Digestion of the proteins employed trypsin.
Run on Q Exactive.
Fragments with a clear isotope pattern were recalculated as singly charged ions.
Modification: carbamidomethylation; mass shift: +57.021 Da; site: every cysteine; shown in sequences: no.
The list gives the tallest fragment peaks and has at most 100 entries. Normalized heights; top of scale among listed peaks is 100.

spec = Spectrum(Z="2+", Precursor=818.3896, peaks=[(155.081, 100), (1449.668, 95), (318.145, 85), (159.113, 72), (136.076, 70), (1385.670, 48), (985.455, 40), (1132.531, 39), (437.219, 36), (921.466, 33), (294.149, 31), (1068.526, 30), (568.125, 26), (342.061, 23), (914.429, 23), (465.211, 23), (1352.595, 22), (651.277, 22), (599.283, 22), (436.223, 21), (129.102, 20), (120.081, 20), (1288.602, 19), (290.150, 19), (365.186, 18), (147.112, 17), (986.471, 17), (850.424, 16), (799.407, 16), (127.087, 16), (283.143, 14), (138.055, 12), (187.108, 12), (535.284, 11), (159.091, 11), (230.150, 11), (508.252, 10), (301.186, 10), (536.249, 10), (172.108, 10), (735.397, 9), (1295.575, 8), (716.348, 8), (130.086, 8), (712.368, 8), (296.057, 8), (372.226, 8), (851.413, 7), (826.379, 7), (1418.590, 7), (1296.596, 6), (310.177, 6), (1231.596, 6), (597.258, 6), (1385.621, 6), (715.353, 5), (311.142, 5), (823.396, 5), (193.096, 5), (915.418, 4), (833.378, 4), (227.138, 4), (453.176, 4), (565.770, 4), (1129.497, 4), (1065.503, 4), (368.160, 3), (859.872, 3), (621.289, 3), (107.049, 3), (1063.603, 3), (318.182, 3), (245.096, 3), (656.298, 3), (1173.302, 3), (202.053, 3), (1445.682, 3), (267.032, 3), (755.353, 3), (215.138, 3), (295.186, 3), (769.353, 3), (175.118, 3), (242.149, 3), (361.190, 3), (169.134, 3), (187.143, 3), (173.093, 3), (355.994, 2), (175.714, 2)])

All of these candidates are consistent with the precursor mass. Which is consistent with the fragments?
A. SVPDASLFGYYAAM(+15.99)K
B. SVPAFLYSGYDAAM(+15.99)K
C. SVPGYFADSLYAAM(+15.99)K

Candidate C, SVPGYFADSLYAAM(+15.99)K. b and y ions matched to peaks: 8 for A, 7 for B and 14 for C.

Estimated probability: 99%
Peak assignments:
* 120.081 = immonium F
* 127.087 = int PG-CO
* 129.102 = y1-H2O
* 130.086 = y1-NH3
* 136.076 = immonium Y
* 147.112 = y1
* 155.081 = int PG
* 159.113 = a2
* 187.108 = b2
* 230.150 = y2-CH4SO
* 294.149 = y2
* 301.186 = y3-CH4SO
* 318.145 = int PGY
* 365.186 = y3
* 368.160 = int GYF
* 372.226 = y4-CH4SO
* 436.223 = y4
* 453.176 = int YAAM(+15.99)
* 465.211 = int PGYF
* 535.284 = y5-CH4SO
* 536.249 = int PGYFA
* 599.283 = y5
* 651.277 = int PGYFAD
* 712.368 = y6
* 716.348 = y13-H2O^2+
* 735.397 = y7-CH4SO
* 799.407 = y7
* 850.424 = y8-CH4SO
* 914.429 = y8
* 921.466 = y9-CH4SO
* 985.455 = y9
* 1068.526 = y10-CH4SO
* 1132.531 = y10
* 1231.596 = y11-CH4SO
* 1295.575 = y11
* 1352.595 = y12
* 1385.670 = y13-CH4SO
* 1449.668 = y13